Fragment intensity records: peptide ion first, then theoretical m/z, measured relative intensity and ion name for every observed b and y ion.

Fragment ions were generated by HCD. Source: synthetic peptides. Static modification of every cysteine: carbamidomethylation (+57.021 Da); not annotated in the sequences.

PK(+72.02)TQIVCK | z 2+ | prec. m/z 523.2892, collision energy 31
147.113 20 y1
264.145 2 b4++
298.176 34 b2
307.143 1 y2
370.221 5 b6++
399.224 11 b3
527.282 13 b4
640.366 23 b5
647.354 100 y5
739.435 7 b6
748.402 1 y6

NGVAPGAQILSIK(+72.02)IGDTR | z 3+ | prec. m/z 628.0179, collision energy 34
172.072 28 b2
175.119 33 y1
271.140 60 b3
276.167 100 y2
342.177 16 b4
381.211 5 y6++
391.194 8 y3
448.215 39 y4
496.251 3 b6
561.299 46 y5
567.289 9 b7
695.347 25 b8
761.415 53 y6
770.938 8 y14++
808.431 16 b9
874.499 22 y7
961.531 75 y8
1074.615 39 y9
1121.631 3 b12
1187.699 15 y10
1315.758 8 y11
1443.817 6 y13

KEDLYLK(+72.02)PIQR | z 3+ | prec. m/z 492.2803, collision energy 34
175.119 14 y1
257.161 8 y4++
258.145 3 b2
303.178 7 y2
357.219 2 y5++
373.172 5 b3
416.262 9 y3
486.256 5 b4
513.314 100 y4
649.319 11 b5
713.430 9 y5
762.403 13 b6
826.515 2 y6
962.519 1 b7

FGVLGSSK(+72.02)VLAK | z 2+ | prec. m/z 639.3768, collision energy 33
147.113 18 y1
205.097 52 b2
218.150 13 y2
304.166 51 b3
331.234 13 y3
430.302 11 y4
487.798 3 y9++
630.419 3 y5
717.451 11 y6
804.483 19 y7
861.504 100 y8
974.588 53 y9
1073.656 4 y10
1130.678 9 y11

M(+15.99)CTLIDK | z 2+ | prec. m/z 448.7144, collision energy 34
147.113 100 y1
262.140 88 y2
375.224 46 y3
488.308 24 y4
589.356 35 y5

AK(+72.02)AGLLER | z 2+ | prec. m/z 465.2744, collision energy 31
175.119 12 y1
265.668 1 y4++
272.160 39 b2
304.162 3 y2
329.698 1 y6++
343.198 8 b3
378.219 1 b7++
400.219 3 b4
417.246 7 y3
429.756 12 y7++
513.303 1 b5
530.330 3 y4
587.351 39 y5
626.387 1 b6
658.388 100 y6
755.430 1 b7
858.504 2 y7

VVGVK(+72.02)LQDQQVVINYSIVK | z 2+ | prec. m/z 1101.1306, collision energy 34
147.113 20 y1
199.144 52 b2
246.181 33 y2
256.166 100 b3
355.234 25 b4
359.265 12 y3
446.297 48 y4
555.350 30 b5
609.361 33 y5
668.434 18 b6
683.390 11 b12++
723.404 85 y6
796.493 9 b7
836.488 87 y7
935.556 77 y8
1034.625 42 y9
1039.578 6 b9
1162.683 29 y10
1167.637 17 b10
1266.705 12 b11
1290.742 29 y11
1405.769 64 y12
1533.827 50 y13
1646.911 56 y14
1847.027 17 y15

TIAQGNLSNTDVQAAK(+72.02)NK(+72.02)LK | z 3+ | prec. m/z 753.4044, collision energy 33
147.113 37 y1
215.139 64 b2
260.197 10 y2
286.176 10 b3
387.740 7 y5++
414.235 8 b4
423.258 7 y6++
460.313 26 y3
471.256 3 b5
574.356 42 y4
585.299 15 b6
680.378 15 y11++
698.383 15 b7
774.472 44 y5
785.415 5 b8
845.509 76 y6
916.546 100 y7
1044.605 52 y8
1115.533 20 b11
1143.673 24 y9
1214.601 4 b12
1258.700 14 y10
1359.748 7 y11

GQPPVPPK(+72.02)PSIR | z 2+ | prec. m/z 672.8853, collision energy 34
175.119 16 y1
186.087 15 b2
283.140 5 b3
288.203 1 y2
375.235 1 y3
380.193 1 b4
385.232 2 y6++
433.758 54 y7++
472.288 4 y4
479.261 3 b5
483.293 1 y8++
531.819 1 y9++
580.345 100 y10++
644.375 2 y11++
769.457 10 y6
866.509 85 y7
965.578 7 y8
1062.631 28 y9
1159.683 17 y10